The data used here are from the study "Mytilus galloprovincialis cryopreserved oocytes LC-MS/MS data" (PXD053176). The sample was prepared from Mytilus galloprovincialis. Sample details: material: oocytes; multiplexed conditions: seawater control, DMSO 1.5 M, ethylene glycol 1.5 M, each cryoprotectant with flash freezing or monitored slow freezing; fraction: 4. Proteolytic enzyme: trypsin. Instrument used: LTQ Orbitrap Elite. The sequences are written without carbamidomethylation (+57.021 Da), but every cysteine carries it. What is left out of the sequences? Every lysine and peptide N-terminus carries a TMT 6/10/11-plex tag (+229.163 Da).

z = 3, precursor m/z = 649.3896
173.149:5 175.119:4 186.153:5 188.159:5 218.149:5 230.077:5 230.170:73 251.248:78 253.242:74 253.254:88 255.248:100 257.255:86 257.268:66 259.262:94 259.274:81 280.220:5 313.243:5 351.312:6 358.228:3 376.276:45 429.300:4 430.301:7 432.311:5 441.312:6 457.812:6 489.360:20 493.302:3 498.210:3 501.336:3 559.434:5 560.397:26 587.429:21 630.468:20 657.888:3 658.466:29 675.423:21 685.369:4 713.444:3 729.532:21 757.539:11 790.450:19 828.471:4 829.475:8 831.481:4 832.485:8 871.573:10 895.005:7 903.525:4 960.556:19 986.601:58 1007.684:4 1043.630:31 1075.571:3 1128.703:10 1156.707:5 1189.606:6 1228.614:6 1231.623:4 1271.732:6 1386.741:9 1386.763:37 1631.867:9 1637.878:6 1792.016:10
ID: KAVNDGLDDALK
Posterior probability: 99%
Modifications: only the fixed ones; Theoretical neutral mass: 1945.1453 Da; Precursor error: +0.9 ppm; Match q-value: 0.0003; Protein match: Tetraspanin (MGAL_10B025636, A0A8B6CPR0); Measured neutral mass: 1945.147 Da; Stretches of unproven order: none
Interpreted peaks: 230.17 = whole tag | 376.28 = y1 | 489.36 = y2 | 559.43 = a1 | 560.40 = y3 | 587.43 = b1 | 630.47 = a2 | 658.47 = b2 | 675.42 = y4 | 685.37 = b9-NH3²⁺ | 729.53 = a3 | 757.54 = b3 | 790.45 = y5 | 871.57 = b4 | 903.53 = y6 | 960.56 = y7 | 986.60 = b5 | 1043.63 = b6 | 1075.57 = y8 | 1156.71 = b7 | 1271.73 = b8 | 1386.76 = b9